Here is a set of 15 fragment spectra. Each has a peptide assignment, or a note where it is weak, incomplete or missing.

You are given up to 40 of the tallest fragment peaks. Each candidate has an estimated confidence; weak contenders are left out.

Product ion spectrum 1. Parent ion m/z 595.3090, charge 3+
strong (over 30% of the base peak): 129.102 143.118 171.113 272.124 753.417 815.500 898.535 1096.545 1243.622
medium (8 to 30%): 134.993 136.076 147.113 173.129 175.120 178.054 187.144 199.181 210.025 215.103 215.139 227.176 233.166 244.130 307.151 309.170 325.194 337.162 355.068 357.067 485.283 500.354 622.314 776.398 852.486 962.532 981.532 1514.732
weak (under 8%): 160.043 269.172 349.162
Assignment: AVVDGVFDEVSLDKYK
Match confidence: 0.99
Share of listed intensity explained: 49% | Backbone bonds with an ion: 8 of 15 | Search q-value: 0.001 | Protein: Peroxiredoxin TSA1 (TSA1, P34760) | Observed mass: 1782.905 Da | Termini: one end was not made by the enzyme
Peak labels:
147.113 → y1
753.417 → y6
852.486 → y7
981.532 → y8
1096.545 → y9
1243.622 → y10
622.314 → y10++
1514.732 → y13
171.113 → b2
129.102 → y1-H2O
143.118 → a2
272.124 → int. VDG
136.076 → imm. Y

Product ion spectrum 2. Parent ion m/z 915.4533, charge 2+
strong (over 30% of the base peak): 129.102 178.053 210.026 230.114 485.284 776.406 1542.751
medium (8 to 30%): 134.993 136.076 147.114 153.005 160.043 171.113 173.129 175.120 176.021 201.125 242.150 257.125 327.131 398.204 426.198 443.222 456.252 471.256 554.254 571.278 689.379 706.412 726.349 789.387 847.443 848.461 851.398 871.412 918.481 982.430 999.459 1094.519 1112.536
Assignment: QTNVQGGEAGGITQQIGAT
Match confidence: 0.90
Share of listed intensity explained: 18% | Backbone bonds with an ion: 5 of 18 | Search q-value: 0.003 | Protein: Eukaryotic translation initiation factor 5B (FUN12, P39730) | Observed mass: 1828.892 Da | Termini: one end was not made by the enzyme
Peak labels:
230.114 → b2
443.222 → b4
571.278 → b5
999.459 → b11
1112.536 → b12
471.256 → y5-H2O
327.131 → b3-NH3
426.198 → b4-NH3
554.254 → b5-NH3
982.430 → b11-NH3
1094.519 → b12-H2O

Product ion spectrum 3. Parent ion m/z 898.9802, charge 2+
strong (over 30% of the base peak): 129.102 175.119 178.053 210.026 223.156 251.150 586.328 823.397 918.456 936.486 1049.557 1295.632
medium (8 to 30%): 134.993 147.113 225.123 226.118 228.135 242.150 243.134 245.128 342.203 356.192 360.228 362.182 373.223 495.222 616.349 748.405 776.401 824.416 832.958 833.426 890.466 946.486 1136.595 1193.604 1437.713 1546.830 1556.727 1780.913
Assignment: HLEDNTLLISGPFKVN
Match confidence: 0.99
Share of listed intensity explained: 55% | Backbone bonds with an ion: 9 of 15 | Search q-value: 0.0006 | Protein: Large ribosomal subunit protein eL6A (RPL6A, Q02326) | Observed mass: 1795.946 Da | Termini: one end was not made by the enzyme
Peak labels:
360.228 → y3
748.405 → y7
1546.830 → y14
251.150 → b2
495.222 → b4
823.397 → b7
936.486 → b8
1049.557 → b9
1136.595 → b10
1193.604 → b11
1437.713 → b13
832.958 → b15++
586.328 → y11-NH3++
362.182 → b3-H2O
918.456 → b8-H2O
223.156 → a2
890.466 → parent-NH3++
225.123 → int. LE-H2O
243.134 → int. LE
245.128 → int. PF
373.223 → int. PFK

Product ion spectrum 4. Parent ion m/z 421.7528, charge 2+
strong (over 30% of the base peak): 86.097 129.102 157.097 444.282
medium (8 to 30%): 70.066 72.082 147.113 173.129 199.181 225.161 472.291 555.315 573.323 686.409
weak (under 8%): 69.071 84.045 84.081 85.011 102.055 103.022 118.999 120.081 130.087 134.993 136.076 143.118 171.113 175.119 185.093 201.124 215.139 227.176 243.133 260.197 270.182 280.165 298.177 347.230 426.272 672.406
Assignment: none found
Observed mass: 841.491 Da

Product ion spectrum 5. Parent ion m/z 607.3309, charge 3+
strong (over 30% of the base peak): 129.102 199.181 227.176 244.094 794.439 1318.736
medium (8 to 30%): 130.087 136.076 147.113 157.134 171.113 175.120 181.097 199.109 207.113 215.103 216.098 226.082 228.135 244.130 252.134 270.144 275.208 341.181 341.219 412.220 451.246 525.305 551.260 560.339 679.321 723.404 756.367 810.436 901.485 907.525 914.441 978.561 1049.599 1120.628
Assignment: IINEP[+15.9949]TAAAISYGLDKK
Match confidence: 0.35
Observed mass: 1818.971 Da
Peak labels:
147.113 → y1
275.208 → y2
560.339 → y5
723.404 → y6
810.436 → y7
227.176 → b2
341.219 → b3
129.102 → y1-H2O
130.087 → y1-NH3
199.181 → a2
244.130 → int. TAA
136.076 → imm. Y

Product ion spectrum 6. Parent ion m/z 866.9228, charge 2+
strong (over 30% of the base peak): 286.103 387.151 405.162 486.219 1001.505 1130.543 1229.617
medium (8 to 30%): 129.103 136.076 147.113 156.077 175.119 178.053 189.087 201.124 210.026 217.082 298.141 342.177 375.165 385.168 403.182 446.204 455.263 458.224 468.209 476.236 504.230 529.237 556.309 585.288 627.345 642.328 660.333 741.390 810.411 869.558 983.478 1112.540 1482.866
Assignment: TSDTVVEPYNATLSVH
Match confidence: 0.99
Share of listed intensity explained: 75% | Backbone bonds with an ion: 11 of 15 | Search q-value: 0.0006 | Protein: Tubulin beta chain (TUB2, P02557) | Observed mass: 1731.831 Da | Termini: one end was not made by the enzyme
Peak labels:
156.077 → y1
342.177 → y3
455.263 → y4
556.309 → y5
627.345 → y6
741.390 → y7
1001.505 → y9
1130.543 → y10
1229.617 → y11
189.087 → b2
405.162 → b4
504.230 → b5
1112.540 → y10-H2O
286.103 → b3-H2O
387.151 → b4-H2O
486.219 → b5-H2O
585.288 → b6-H2O
476.236 → a5
201.124 → int. TV
217.082 → int. DT
375.165 → int. PYN
403.182 → int. SDTV
446.204 → int. PYNA
660.333 → int. PYNATL
136.076 → imm. Y

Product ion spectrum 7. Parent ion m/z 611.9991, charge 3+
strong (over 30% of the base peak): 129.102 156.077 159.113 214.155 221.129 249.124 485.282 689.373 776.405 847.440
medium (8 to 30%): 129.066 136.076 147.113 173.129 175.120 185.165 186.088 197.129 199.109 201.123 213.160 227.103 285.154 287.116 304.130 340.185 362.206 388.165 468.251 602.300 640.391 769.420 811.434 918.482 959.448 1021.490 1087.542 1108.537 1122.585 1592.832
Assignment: QIPELQENLEAFFKK
Match confidence: 0.65
Observed mass: 1832.975 Da
Peak labels:
147.113 → y1
640.391 → y5
769.420 → y6
1592.832 → y13
468.251 → b4
129.102 → y1-H2O
214.155 → a2

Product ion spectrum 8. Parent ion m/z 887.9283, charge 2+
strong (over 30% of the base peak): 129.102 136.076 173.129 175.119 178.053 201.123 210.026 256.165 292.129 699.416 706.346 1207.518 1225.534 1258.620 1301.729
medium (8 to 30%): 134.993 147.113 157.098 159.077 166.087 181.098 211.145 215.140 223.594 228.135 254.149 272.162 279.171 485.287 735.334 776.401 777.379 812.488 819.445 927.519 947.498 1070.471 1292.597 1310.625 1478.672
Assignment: YQKGEETSTNSIASIF
Match confidence: 0.90
Share of listed intensity explained: 25% | Backbone bonds with an ion: 5 of 15 | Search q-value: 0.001 | Protein: Isocitrate dehydrogenase [NADP], mitochondrial (IDP1, P21954) | Observed mass: 1773.842 Da | Termini: one end was not made by the enzyme
Peak labels:
166.087 → y1
279.171 → y2
292.129 → b2
735.334 → b6
1225.534 → b11
1207.518 → b11-H2O
1478.672 → b14-H2O
254.149 → int. SIA-H2O
272.162 → int. SIA
136.076 → imm. Y

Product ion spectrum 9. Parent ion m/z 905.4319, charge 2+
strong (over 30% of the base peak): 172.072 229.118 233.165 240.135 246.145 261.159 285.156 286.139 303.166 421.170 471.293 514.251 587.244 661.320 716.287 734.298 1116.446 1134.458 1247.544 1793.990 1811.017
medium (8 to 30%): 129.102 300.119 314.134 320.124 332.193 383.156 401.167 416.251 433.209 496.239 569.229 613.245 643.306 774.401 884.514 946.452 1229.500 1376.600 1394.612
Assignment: FGDTPSEPSDTLFLGNL
Match confidence: 0.99
Share of listed intensity explained: 69% | Backbone bonds with an ion: 8 of 16 | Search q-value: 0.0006 | Protein: Nuclear localization sequence-binding protein (NSR1, P27476) | Observed mass: 1808.849 Da | Termini: one end was not made by the enzyme
Peak labels:
246.145 → y2
303.166 → y3
416.251 → y4
320.124 → b3
421.170 → b4
734.298 → b7
1134.458 → b11
1247.544 → b12
1394.612 → b13
229.118 → y2-NH3
285.156 → y3-H2O
286.139 → y3-NH3
587.244 → b6-H2O
716.287 → b7-H2O
1116.446 → b11-H2O
1376.600 → b13-H2O
172.072 → int. GN
233.165 → int. LF-CO
261.159 → int. LF
300.119 → int. PSD
314.134 → int. DTP
401.167 → int. DTPS
514.251 → int. PSDTL
613.245 → int. PSEPSD
661.320 → int. PSDTLF

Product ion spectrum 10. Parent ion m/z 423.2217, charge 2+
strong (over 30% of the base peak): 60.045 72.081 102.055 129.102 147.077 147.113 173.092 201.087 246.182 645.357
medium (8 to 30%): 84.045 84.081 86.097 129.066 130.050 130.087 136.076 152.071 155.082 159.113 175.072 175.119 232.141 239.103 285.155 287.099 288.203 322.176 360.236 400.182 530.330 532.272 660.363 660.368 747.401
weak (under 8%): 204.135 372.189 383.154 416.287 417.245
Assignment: AEDNGIVK
Match confidence: 0.99
Share of listed intensity explained: 60% | Backbone bonds with an ion: 5 of 7 | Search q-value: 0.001 | Observed mass: 844.429 Da | Termini: one end was not made by the enzyme
Peak labels:
147.113 → y1
246.182 → y2
416.287 → y4
530.330 → y5
645.357 → y6
201.087 → b2
129.102 → y1-H2O
130.087 → y1-NH3
173.092 → a2
285.155 → int. NGI
287.099 → int. DNG
400.182 → int. DNGI
72.081 → imm. V
84.045 → imm. E-H2O
84.081 → imm. K-NH3
86.097 → imm. L/I
102.055 → imm. E

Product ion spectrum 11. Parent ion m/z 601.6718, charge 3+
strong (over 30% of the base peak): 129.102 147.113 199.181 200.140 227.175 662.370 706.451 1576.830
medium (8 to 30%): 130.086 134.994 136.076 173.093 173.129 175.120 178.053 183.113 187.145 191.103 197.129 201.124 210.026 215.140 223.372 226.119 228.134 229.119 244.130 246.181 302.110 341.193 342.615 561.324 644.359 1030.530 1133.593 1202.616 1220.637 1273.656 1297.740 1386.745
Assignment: LIIDKSTEQIRPFATA
Match confidence: 0.90
Share of listed intensity explained: 39% | Backbone bonds with an ion: 6 of 15 | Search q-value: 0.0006 | Protein: Phenylalanine--tRNA ligase beta subunit (FRS1, P15624) | Observed mass: 1801.994 Da | Termini: one end was not made by the enzyme
Peak labels:
191.103 → y2
662.370 → y6
1133.593 → y10
1220.637 → y11
1576.830 → y14
227.175 → b2
1297.740 → b11
173.093 → y2-H2O
244.130 → y3-H2O
644.359 → y6-H2O
1202.616 → y11-H2O
199.181 → a2

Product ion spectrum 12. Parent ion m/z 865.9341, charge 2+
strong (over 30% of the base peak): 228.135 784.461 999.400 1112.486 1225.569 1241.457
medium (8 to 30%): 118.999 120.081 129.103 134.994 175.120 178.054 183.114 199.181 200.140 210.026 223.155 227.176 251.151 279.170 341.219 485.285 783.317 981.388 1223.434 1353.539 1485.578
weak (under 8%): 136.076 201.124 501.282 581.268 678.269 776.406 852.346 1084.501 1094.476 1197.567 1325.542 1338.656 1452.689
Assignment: HINTDSDSELLLNIF
Match confidence: 0.99
Share of listed intensity explained: 58% | Backbone bonds with an ion: 7 of 14 | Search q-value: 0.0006 | Protein: Amidophosphoribosyltransferase (ADE4, P04046) | Observed mass: 1729.854 Da | Termini: one end was not made by the enzyme
Peak labels:
279.170 → y2
251.151 → b2
581.268 → b5
999.400 → b9
1112.486 → b10
1225.569 → b11
1338.656 → b12
1452.689 → b13
852.346 → b8-H2O
981.388 → b9-H2O
1094.476 → b10-H2O
223.155 → a2
1197.567 → a11
199.181 → int. LL-CO
200.140 → int. IN-CO
227.176 → int. LL
228.135 → int. IN
341.219 → int. LLN
120.081 → imm. F

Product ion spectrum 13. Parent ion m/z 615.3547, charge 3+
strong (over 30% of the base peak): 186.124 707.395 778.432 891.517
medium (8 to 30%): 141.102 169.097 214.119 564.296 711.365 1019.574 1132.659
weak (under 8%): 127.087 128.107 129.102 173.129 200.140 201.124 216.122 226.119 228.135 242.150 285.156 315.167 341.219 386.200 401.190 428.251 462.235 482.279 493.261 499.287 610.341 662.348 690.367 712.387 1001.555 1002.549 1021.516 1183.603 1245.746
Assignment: NVASLNLLQLAPGAHLGR
Match confidence: 0.99
Share of listed intensity explained: 83% | Backbone bonds with an ion: 10 of 17 | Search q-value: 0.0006 | Observed mass: 1843.042 Da | Termini: one end was not made by the enzyme
Peak labels:
482.279 → y4
610.341 → y6
707.395 → y7
778.432 → y8
891.517 → y9
1019.574 → y10
1132.659 → y11
1245.746 → y12
214.119 → b2
285.156 → b3
690.367 → y7-NH3
1002.549 → y10-NH3
186.124 → a2
141.102 → int. AP-CO
169.097 → int. AP
173.129 → int. SL-CO
200.140 → int. LN-CO
201.124 → int. SL
226.119 → int. APG
228.135 → int. LN
242.150 → int. LQ
315.167 → int. SLN
341.219 → int. LNL
386.200 → int. ASLN
428.251 → int. SLNL

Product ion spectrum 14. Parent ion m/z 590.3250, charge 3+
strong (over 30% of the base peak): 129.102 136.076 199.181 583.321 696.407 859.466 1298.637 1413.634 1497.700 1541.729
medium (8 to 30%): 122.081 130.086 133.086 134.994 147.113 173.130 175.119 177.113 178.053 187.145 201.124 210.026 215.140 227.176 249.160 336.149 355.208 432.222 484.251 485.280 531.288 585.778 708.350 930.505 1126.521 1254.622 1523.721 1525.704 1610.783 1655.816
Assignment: [+43.0058]-KLEQPSLAYLVEHAK
Match confidence: 0.30
Runners-up: K[+43.0058]LEQPSLAYLVEHAK - 0.05
The fragments leave the site open.
Observed mass: 1767.953 Da
Peak labels, taking the likeliest candidate:
147.113 → y1
355.208 → y3
484.251 → y4
583.321 → y5
696.407 → y6
859.466 → y7
930.505 → y8
129.102 → y1-H2O
130.086 → y1-NH3
201.124 → y2-NH3
136.076 → imm. Y

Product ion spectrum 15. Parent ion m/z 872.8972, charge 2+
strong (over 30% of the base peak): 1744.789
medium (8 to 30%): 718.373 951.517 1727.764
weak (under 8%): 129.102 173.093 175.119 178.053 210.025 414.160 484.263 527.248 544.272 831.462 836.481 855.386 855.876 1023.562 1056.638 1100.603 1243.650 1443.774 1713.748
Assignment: R[+14.0157]GGYGNGGFFGGNNGGSR
Match confidence: 0.30
Observed mass: 1743.780 Da
Peak labels:
175.119 → y1
1744.789 → parent

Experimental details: Organisms in this study: Chlamydomonas reinhardtii and Saccharomyces cerevisiae. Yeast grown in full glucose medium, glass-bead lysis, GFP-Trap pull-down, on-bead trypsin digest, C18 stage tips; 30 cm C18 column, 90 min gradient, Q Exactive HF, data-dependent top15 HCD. The enzyme used for digestion was trypsin. Instrument for these spectra: Q Exactive HF. These are deconvoluted peaks, so an ion of higher charge, the precursor included, can appear at its 1+ m/z.